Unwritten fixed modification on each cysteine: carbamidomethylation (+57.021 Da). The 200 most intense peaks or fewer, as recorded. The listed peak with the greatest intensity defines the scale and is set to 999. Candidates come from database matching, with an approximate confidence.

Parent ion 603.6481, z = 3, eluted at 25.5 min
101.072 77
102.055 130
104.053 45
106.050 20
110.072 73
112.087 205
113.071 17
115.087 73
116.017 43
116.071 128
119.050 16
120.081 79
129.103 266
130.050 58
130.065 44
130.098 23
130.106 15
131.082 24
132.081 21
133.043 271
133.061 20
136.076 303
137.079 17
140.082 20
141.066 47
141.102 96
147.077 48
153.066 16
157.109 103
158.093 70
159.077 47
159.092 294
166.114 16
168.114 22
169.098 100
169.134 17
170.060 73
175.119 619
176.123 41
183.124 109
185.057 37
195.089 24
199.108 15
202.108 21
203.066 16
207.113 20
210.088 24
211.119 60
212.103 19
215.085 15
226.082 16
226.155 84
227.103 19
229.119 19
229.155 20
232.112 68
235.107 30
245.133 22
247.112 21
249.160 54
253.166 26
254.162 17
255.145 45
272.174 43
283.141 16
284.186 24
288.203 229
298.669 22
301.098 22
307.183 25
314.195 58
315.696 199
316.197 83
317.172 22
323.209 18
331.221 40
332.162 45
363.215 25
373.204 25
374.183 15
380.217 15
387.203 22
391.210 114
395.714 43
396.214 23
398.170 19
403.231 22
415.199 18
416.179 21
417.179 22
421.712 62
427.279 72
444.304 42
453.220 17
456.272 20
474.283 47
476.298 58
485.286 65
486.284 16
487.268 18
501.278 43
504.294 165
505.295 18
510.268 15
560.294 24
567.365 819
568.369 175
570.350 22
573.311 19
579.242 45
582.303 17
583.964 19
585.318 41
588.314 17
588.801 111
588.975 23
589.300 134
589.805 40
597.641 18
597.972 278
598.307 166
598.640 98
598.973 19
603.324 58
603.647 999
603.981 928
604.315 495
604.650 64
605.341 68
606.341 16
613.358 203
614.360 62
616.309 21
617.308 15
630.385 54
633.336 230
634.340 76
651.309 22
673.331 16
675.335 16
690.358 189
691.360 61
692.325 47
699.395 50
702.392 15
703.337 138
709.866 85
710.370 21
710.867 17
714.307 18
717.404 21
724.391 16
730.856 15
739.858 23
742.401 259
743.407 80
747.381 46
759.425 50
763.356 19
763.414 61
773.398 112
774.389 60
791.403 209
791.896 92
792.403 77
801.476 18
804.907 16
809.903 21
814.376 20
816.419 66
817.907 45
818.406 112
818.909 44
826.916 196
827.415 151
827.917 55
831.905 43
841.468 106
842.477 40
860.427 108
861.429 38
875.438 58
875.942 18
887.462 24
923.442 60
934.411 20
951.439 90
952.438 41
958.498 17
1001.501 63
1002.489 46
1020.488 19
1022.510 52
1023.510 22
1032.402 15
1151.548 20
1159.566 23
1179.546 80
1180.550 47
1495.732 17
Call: RAYLEGTCVEWLRR (99%)
PTMs: only the fixed ones | Elemental formula: C79H125N25O22S | Share of listed intensity explained: 65% | Cleavages seen: 12 of 13 | Source protein: HLA class I histocompatibility antigen, C alpha chain (HLA-C, P10321) | Protein positions: 181-194
Identified fragments: {"603.647": "precursor+++", "603.981": "precursor+++ isotope", "175.119": "y1", "604.315": "precursor+++ 2nd isotope", "136.076": "immonium Y", "159.092": "immonium W", "597.972": "precursor-NH3+++", "133.043": "immonium C(cam)", "742.401": "y5-NH3", "633.336": "b5", "791.403": "b7", "112.087": "immonium R-NH3", "613.358": "y4-NH3", "315.696": "y4++", "826.916": "y13++", "690.358": "b6", "598.307": "precursor-NH3+++ isotope", "504.294": "b4", "827.415": "y13++ isotope", "589.300": "y9++ isotope", "102.055": "immonium E", "391.210": "b3", "818.406": "y13-NH3++", "773.398": "b7-H2O", "588.801": "y9++", "841.468": "y6-NH3", "157.109": "y1-H2O", "598.640": "precursor-NH3+++ 2nd isotope", "951.439": "b8", "709.866": "y11++", "316.197": "y4++ isotope", "743.407": "y5-NH3 isotope", "1179.546": "b10", "792.403": "b7 isotope", "634.340": "b5 isotope", "427.279": "y3-NH3", "158.093": "y1-NH3", "605.341": "a5", "604.650": "precursor+++ 3rd isotope", "1001.501": "y7-NH3", "614.360": "y4-NH3 isotope", "763.414": "a7", "691.360": "b6 isotope", "211.119": "b2-NH3", "923.442": "a8", "314.195": "y2-NH3", "476.298": "a4", "827.917": "y13++ 2nd isotope", "630.385": "y4", "759.425": "y5", "1180.550": "b10 isotope", "159.077": "GT internal", "141.066": "GT-H2O internal", "817.907": "b13++", "818.909": "y13-NH3++ isotope", "444.304": "y3", "585.318": "EWLR internal", "952.438": "b8 isotope", "176.123": "y1 isotope", "842.477": "y6-NH3 isotope", "589.805": "y9++ 2nd isotope", "331.221": "y2", "235.107": "AY internal", "307.183": "y4-NH3++", "363.215": "a3", "131.082": "GT-CO internal", "560.294": "y8++", "739.858": "b12++", "1159.566": "y9-NH3", "387.203": "b7-H2O++", "317.172": "b5++", "616.309": "b5-NH3", "710.370": "y11++ isotope", "207.113": "AY-CO internal", "456.272": "WLR internal", "934.411": "b8-NH3", "1151.548": "a10", "598.973": "precursor-NH3+++ 3rd isotope", "229.119": "VE internal", "415.199": "VEW internal", "505.295": "b4 isotope", "487.268": "b4-NH3", "597.641": "precursor-H2O+++", "710.867": "y11++ 2nd isotope", "137.079": "immonium Y isotope", "673.331": "b6-NH3", "606.341": "a5 isotope", "166.114": "y2++", "374.183": "b3-NH3", "730.856": "b12-H2O++", "380.217": "y5++", "617.308": "b5-NH3 isotope"}

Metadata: Organism of origin: Homo sapiens. The sample: strain: EBV-transformed B-lymphoblastoid cell line; material: cells; medium: RPMI with 10% fetal calf serum; extract: HLA-DQ bound peptides, anti-DQ affinity purification and acid elution; method: nano-LC C18, Q Exactive data-dependent acquisition, positive mode. Ion dissociation was performed by HCD.